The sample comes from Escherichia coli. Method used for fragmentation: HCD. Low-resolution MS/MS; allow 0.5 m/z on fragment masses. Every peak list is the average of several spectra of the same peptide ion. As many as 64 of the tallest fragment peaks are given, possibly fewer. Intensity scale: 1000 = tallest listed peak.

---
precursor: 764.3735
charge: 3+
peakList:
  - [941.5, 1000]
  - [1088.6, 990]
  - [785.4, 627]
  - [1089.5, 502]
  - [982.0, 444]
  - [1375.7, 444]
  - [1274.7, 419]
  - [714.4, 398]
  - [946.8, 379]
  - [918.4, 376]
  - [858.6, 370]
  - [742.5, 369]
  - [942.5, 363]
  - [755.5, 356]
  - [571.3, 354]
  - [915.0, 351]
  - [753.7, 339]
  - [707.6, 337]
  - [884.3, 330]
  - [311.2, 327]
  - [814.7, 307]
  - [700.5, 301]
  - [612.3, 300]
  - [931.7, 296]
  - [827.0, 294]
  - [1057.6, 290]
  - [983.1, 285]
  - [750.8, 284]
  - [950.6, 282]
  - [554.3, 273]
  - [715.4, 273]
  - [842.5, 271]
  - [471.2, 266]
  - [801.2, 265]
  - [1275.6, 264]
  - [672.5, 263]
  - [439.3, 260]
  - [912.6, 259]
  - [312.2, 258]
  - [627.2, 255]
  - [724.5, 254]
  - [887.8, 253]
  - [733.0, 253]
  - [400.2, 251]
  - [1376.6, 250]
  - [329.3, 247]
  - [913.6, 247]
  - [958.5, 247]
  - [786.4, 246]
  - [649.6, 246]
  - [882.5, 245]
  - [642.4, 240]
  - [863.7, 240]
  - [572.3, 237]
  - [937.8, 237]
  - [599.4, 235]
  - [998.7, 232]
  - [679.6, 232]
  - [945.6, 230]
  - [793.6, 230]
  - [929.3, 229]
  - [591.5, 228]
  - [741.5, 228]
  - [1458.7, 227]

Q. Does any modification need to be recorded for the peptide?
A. Yes - oxidation on M9 and carbamidomethylation on C16.

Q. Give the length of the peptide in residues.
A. Length: 20 residues.

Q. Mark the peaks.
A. y_8 941.5 | y_9 1088.6 | y_6 785.4 | y_17++ 982.0 | y_11 1375.7 | y_10 1274.7 | y_5 714.4 | y_16++ 946.8 | y_15++ 918.4 | y_8 13C 942.5 | b_14++ 753.7 | y_7 884.3 | b_3-H2O 311.2 | y_4 554.3 | y_8++ 471.2 | y_10 13C 1275.6 | b_5-H2O 439.3 | b_4 400.2 | y_11 13C 1376.6 | b_3 329.3 | y_6 13C 786.4 | y_14++ 882.5 | y_11-H2O++ 679.6 | a_8 741.5

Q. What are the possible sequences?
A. LSQAGAQLM(+15.99)TWFGVAC(+57.02)ELHR
Probability: 0.99
Not ruled out: none close

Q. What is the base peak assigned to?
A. The peak at m/z 941.5 is the ion y_8, which here means the last 8 residues (GVACELHR), charge 1+.

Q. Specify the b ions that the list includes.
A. b3, b4 and b14.

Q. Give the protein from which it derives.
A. Probable hydrolase YcaC (ycaC, P21367), residues 155 to 174.